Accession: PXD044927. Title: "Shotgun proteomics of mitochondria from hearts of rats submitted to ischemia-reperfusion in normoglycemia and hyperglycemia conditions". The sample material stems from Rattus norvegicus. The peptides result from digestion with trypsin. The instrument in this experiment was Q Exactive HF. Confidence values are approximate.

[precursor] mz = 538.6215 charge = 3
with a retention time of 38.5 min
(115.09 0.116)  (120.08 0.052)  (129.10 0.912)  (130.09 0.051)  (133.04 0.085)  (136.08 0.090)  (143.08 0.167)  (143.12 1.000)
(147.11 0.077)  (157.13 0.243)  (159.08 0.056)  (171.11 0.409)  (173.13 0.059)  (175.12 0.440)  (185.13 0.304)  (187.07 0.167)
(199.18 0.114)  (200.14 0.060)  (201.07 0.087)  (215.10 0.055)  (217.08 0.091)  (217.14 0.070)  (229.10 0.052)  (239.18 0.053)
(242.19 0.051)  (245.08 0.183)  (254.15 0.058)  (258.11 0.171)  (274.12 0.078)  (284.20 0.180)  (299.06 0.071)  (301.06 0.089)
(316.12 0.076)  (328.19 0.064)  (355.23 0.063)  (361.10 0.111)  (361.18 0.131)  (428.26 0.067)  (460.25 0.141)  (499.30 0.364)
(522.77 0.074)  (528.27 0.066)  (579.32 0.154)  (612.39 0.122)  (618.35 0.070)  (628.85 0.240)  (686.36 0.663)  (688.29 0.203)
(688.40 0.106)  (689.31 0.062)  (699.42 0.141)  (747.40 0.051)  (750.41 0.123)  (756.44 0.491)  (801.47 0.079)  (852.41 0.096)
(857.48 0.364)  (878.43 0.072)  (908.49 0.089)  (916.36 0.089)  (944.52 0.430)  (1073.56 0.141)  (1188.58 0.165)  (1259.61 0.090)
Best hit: QLLAGLDQVASDLDR [0.50]
Fragment annotation:
  175.12 y1
  1188.58 y11
  1259.61 y12
  355.23 b3